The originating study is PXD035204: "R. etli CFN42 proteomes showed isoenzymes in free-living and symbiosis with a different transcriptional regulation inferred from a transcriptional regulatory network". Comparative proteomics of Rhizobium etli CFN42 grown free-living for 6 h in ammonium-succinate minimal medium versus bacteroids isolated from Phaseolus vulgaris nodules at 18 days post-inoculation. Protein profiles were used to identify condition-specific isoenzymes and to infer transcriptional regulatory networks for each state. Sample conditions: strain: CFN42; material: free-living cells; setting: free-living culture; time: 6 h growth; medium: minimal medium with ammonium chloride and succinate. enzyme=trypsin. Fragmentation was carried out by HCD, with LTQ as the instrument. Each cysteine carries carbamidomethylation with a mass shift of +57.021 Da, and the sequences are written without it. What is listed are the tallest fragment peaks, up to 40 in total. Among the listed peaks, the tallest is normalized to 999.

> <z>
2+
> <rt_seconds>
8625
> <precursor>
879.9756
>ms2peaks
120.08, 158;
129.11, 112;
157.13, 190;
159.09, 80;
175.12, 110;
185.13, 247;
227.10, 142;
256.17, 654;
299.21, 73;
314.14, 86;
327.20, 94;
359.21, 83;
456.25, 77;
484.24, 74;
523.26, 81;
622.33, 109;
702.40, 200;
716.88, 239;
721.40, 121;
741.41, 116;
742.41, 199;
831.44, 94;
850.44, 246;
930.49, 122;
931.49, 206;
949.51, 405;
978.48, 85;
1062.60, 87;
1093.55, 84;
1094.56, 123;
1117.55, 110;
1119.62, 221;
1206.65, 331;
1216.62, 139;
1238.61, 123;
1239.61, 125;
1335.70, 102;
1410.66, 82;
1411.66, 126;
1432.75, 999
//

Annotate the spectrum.
175.12 is y1+ +R | 523.26 is y4+ +NYA | 622.33 is y5+ +V | 721.40 is y6+ +V | 850.44 is y7+ +E | 949.51 is y8+ +V | 1062.60 is y9+ +I | 1119.62 is y10+ +G | 1206.65 is y11+ +S | 1335.70 is y12+ +E | 1432.75 is y13+ +P | 716.88 is y13++ | 185.13 is b2+ +AI | 256.17 is b3+ +A | 327.20 is b4+ +A | 157.13 is a2+ | 299.21 is a4+ | 227.10 is internal-PE | 314.14 is internal-PES | 484.24 is internal-PESGI

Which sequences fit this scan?
AIAAPESGIVEVVNYAR
Assignment confidence: 99%
Other possibilities: nothing close

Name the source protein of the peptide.
Aminotransferase (aspB1, Q2KCQ0), residues 11 to 27.

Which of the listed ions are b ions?
b2, b3 and b4.

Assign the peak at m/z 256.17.
That peak, m/z 256.17, is b3+: the first 3 residues (AIA), charge 1+.